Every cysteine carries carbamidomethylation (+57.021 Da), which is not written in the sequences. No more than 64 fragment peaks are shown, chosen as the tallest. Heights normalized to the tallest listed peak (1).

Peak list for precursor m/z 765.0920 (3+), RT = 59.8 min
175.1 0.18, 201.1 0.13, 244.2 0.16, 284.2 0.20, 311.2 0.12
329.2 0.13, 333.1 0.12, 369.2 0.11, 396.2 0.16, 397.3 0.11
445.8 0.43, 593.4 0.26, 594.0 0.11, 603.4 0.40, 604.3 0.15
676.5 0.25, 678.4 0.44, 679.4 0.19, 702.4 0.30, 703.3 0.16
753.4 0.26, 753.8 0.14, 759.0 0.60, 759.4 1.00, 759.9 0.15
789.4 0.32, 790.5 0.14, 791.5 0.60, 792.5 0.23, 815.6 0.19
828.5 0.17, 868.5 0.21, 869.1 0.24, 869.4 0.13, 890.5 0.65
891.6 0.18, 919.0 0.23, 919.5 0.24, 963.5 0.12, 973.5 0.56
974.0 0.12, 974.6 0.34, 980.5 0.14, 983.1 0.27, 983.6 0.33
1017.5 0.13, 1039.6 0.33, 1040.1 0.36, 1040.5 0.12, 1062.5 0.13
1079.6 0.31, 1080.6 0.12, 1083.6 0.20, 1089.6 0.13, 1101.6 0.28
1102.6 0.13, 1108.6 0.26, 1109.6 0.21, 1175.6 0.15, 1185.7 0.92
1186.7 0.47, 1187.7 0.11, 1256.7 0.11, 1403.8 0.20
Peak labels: 175.1 is y1 | 676.5 is y6 | 789.4 is y7 | 1017.5 is y9 | 1185.7 is y11 | 593.4 is y11^2 | 1256.7 is y12 | 1403.8 is y13 | 702.4 is y13^2 | 678.4 is b7 | 791.5 is b8 | 396.2 is b8^2 | 890.5 is b9 | 445.8 is b9^2 | 1108.6 is b11 | 603.4 is b12^2 | 759.4 is prec-18^3 | 679.4 is b7+i | 790.5 is y7+i | 792.5 is b8+i | 891.6 is b9+i | 1109.6 is b11+i | 1186.7 is y11+i
Suggested sequence: HGLLDAAIVFAPADIITDTAIR, probability 90%
Molecular formula: C104H169N27O31 | Intensity explained: 49% | Bond coverage: 10 of 21 | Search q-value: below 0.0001 | Protein match: Alcohol dehydrogenase GroES domain protein (Nmar_1193, A9A5T4)

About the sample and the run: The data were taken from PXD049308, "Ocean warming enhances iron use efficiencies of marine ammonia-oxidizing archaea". The biological source of the sample is Nitrosopumilus maritimus SCM1. Sample details: strain: SCM1; material: whole cells; medium: trace metal clean medium with 1 mM ammonia. The peptides result from digestion with trypsin. These spectra were measured on Orbitrap Fusion. Fragment masses are of low resolution, good to about 0.5 m/z.